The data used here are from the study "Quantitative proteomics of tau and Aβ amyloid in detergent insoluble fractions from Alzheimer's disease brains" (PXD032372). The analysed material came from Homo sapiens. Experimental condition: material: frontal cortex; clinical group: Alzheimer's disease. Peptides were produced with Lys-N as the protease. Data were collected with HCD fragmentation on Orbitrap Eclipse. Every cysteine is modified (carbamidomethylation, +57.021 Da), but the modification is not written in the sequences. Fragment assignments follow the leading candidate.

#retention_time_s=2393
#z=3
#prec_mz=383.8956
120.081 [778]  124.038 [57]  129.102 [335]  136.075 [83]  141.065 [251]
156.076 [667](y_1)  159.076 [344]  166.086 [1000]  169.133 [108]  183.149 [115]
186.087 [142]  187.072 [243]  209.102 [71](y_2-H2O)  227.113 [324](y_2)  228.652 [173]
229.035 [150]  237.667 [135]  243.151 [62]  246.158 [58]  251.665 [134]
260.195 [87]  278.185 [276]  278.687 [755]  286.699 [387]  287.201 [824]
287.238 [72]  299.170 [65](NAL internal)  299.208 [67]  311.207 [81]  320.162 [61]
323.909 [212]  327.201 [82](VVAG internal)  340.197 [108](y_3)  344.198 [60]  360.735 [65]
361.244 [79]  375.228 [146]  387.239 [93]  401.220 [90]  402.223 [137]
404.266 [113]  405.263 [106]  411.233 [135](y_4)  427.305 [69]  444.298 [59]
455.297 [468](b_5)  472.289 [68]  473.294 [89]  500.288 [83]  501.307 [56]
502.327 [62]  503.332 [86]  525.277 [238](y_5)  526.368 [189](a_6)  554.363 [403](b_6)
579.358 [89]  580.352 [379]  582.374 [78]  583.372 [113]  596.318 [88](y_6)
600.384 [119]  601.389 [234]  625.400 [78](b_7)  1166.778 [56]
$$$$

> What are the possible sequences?
KVVAGVANALAH
Reliability: 99%

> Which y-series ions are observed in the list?
y1, y2, y3, y4, y5 and y6.

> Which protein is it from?
Hemoglobin subunit delta (HBD, P02042), residues 133 to 144 (not unique: other genes encoding it, 2).